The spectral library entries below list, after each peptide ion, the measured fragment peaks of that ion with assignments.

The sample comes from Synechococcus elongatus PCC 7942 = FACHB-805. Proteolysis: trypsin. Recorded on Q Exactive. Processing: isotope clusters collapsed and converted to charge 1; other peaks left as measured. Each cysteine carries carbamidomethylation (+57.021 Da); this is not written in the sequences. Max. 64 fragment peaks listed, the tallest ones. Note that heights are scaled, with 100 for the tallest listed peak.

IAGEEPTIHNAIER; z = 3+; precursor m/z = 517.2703
110.071 = 21 "imm H"; 116.070 = 5; 120.080 = 5; 129.066 = 17 "int AG"; 129.102 = 2;
130.049 = 4; 136.075 = 4; 141.065 = 13; 143.118 = 5; 157.133 = 85 "a2";
158.092 = 3 "y1-NH3"; 159.076 = 28 "int GE-CO"; 169.086 = 5; 170.043 = 2; 171.112 = 10 "int PT-CO";
175.119 = 31 "y1"; 181.097 = 12 "int PT-H2O"; 185.128 = 48 "b2"; 186.087 = 2 "int NA"; 187.071 = 52 "int GE";
187.143 = 9 "int TI-CO"; 199.107 = 13 "int PT"; 209.092 = 3; 210.025 = 3; 211.008 = 2;
213.086 = 3; 215.138 = 7 "int TI"; 216.132 = 2; 217.082 = 4; 229.106 = 4;
230.113 = 4; 241.082 = 6 "int EE-H2O"; 242.151 = 4 "b3"; 243.123 = 2; 252.109 = 4 "int HN";
255.121 = 4; 258.108 = 26 "int AGE"; 259.091 = 7 "int EE"; 294.180 = 9; 298.102 = 4 "int GEE-H2O";
304.161 = 5 "y2"; 310.139 = 5; 316.113 = 12 "int GEE"; 323.143 = 3 "int HNA"; 359.158 = 3;
387.150 = 11 "int AGEE"; 417.247 = 4 "y3"; 421.256 = 4; 436.233 = 3; 449.250 = 2 "int PTIH";
472.287 = 3; 488.282 = 18 "y4"; 571.352 = 3; 602.324 = 53 "y5"; 722.360 = 4 "y6-NH3";
739.384 = 100 "y6"; 819.368 = 3; 852.464 = 24 "y7"; 953.521 = 16 "y8"; 955.522 = 3;
1050.570 = 65 "y9"; 1052.562 = 11; 1179.614 = 2 "y10"; 1462.695 = 2
Est. probability: 99%

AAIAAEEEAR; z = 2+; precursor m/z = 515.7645
110.071 = 6; 112.087 = 13 "imm R-NH3"; 115.086 = 22 "a2"; 116.071 = 10; 120.080 = 9;
123.080 = 5; 129.066 = 7; 129.102 = 21; 130.064 = 9; 130.086 = 7;
134.096 = 19; 136.075 = 13; 140.070 = 7; 143.081 = 25 "b2"; 144.066 = 5;
147.113 = 10; 152.107 = 100; 154.122 = 49; 157.133 = 22; 158.092 = 15 "y1-NH3";
171.113 = 7; 173.092 = 9; 175.119 = 50 "y1"; 181.097 = 10; 183.113 = 15;
185.128 = 19; 187.107 = 9; 187.144 = 5; 189.086 = 8; 197.128 = 20;
200.139 = 6; 201.123 = 7; 210.025 = 14; 211.145 = 11; 215.138 = 28;
225.123 = 14; 242.150 = 6; 246.156 = 28 "y2"; 256.165 = 24 "b3"; 263.011 = 13;
288.202 = 27; 326.795 = 8; 337.952 = 9; 353.181 = 18; 355.207 = 16;
355.896 = 14; 371.199 = 6; 375.197 = 5 "y3"; 384.851 = 11; 402.798 = 10;
416.868 = 9; 422.785 = 10; 434.235 = 16; 497.124 = 26; 498.843 = 10;
504.244 = 10 "y4"; 562.296 = 34; 633.283 = 11 "y5"; 661.357 = 27; 704.319 = 61 "y6";
772.395 = 8; 775.355 = 87 "y7"; 789.419 = 17; 888.449 = 5 "y8"
Est. probability: 99%

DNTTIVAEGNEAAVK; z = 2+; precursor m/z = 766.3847
110.071 = 20; 113.736 = 4; 129.065 = 8; 130.065 = 40; 130.086 = 18 "y1-NH3";
132.080 = 5; 136.075 = 44; 147.113 = 17 "y1"; 159.091 = 29; 172.071 = 6 "int GN";
175.118 = 10; 185.092 = 22; 186.087 = 7; 203.987 = 6; 230.077 = 49 "b2";
246.155 = 27; 298.176 = 10; 313.114 = 33 "b3-H2O"; 317.217 = 19 "y3"; 323.146 = 22;
331.126 = 8 "b3"; 352.230 = 13; 357.082 = 8; 369.139 = 9; 372.163 = 8;
378.141 = 19; 388.255 = 15 "y4"; 396.151 = 69; 414.163 = 77 "b4-H2O"; 527.243 = 21 "b5-H2O";
560.281 = 100; 659.344 = 50; 688.364 = 23 "y7"; 770.225 = 9; 817.397 = 17 "y8";
818.421 = 8; 832.714 = 10; 888.438 = 68 "y9"; 987.512 = 69 "y10"
Est. probability: 99%